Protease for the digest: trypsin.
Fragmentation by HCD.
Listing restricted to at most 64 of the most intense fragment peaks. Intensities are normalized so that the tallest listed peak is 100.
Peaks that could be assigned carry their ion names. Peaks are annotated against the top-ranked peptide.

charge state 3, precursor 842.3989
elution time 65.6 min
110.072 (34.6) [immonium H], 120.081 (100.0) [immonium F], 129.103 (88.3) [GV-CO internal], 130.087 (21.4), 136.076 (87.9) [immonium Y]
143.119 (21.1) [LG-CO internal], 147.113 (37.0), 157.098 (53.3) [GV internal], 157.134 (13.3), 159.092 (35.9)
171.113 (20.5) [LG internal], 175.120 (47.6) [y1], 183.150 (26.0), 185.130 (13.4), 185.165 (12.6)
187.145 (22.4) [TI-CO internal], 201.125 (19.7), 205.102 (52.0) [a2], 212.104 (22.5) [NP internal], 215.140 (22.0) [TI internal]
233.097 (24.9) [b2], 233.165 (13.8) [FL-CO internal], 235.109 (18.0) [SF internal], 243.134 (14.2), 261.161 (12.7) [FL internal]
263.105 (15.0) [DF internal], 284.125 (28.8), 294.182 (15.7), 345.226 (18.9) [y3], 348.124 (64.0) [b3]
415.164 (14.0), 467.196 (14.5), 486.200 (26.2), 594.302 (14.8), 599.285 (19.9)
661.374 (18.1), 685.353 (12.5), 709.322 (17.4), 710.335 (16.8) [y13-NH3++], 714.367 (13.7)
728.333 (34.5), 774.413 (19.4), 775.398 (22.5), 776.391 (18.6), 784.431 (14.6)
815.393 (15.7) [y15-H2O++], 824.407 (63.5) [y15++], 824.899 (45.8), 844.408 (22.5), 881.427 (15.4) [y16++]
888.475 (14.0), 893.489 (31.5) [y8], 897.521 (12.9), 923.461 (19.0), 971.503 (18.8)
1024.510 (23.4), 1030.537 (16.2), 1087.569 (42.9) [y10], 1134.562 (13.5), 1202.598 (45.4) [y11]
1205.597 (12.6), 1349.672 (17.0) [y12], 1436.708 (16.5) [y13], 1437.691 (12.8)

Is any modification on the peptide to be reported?
The answer is no.

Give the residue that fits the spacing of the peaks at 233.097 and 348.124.
The residue matching the gap of 115.027 is aspartate (D), residue mass 115.027.

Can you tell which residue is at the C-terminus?
Arginine, i.e. R.

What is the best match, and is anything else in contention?
TMDFLGVNPNSFDGHGNYTIGLR (99%)

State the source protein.
Large ribosomal subunit protein uL5c (CFC21_059389, A0A9R1GQM5), residues 183 to 205 (not unique: other genes encoding it, 2).

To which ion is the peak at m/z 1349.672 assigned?
Ion: y12. m/z: 1349.672. Corresponds to the last 12 residues (FDGHGNYTIGLR), charge 1+.